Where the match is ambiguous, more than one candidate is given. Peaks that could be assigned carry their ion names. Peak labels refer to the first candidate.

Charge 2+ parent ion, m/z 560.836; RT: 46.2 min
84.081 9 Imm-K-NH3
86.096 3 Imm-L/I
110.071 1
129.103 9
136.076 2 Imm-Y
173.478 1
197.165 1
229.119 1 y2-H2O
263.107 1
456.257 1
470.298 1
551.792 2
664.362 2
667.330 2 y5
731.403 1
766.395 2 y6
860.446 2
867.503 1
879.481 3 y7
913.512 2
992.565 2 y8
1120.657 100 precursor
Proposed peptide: KLIVKEYEV - fairly high, 90%
PTMs: none | Elemental formula: C53H89N11O15 | Explained intensity: 82% | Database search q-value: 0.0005 | Source protein: Testis-specific Y-encoded-like protein 1 (TSPYL1, Q9H0U9) | Protein positions: 334-342 | Species: Homo sapiens | Neutral mass: 1119.657 Da

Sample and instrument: The sample is from Homo sapiens. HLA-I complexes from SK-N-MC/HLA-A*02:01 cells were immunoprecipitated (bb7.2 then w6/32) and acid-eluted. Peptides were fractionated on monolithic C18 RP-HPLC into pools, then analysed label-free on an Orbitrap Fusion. No protease was added before measurement. MS/MS acquired on Orbitrap Fusion.